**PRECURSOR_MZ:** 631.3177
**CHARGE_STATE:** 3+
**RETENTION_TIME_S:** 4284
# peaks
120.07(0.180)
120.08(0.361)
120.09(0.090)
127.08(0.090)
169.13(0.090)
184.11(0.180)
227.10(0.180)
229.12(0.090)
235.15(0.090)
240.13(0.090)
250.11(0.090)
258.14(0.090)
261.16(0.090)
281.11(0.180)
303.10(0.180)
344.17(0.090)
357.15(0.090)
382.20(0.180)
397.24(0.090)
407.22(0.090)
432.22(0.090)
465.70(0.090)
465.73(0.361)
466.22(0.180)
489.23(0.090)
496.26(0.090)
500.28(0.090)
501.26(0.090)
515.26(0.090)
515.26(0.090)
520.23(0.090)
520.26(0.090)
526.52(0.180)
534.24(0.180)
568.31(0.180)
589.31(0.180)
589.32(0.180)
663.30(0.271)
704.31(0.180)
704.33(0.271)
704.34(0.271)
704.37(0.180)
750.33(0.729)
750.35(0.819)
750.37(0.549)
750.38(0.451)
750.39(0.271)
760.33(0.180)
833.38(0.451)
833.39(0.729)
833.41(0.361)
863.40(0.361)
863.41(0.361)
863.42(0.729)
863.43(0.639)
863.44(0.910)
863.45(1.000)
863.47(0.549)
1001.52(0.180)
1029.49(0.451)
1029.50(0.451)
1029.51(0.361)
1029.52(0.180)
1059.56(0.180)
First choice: GIDRFDEPVLSM[Dioxidation]RPLD
How sure: 85%
Could also be: nothing close
Calculated monoisotopic mass: 1890.9146 Da; Mass error: +8.8 ppm; Intensity explained: 27%; Bond coverage: 8 of 15; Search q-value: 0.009; Precursor neutral mass: 1890.931 Da; Stretches of unproven order: G1-F5, R13-D16
Peaks accounted for: 500.28: y4, 663.30: y5, 750.35: y6, 863.43: y7, 432.22: y7^2+, 1059.56: y9, 589.31: b5, 704.34: b6, 833.38: b7, 465.73: b8^2+, 1029.50: b9, 515.26: b9^2+, 229.12: y2-H2O, 258.14: a3, 520.26: internal LSM[Dioxidation]R, 120.08: imm(F)

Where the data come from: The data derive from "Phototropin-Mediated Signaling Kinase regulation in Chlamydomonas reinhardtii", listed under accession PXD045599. Organism: Chlamydomonas reinhardtii. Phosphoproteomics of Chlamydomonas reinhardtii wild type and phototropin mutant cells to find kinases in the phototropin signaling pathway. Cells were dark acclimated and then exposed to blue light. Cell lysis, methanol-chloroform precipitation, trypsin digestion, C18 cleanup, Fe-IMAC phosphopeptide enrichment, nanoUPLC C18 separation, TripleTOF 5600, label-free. Digestion of the proteins employed trypsin. Tandem mass spectra were obtained on TripleTOF 5600.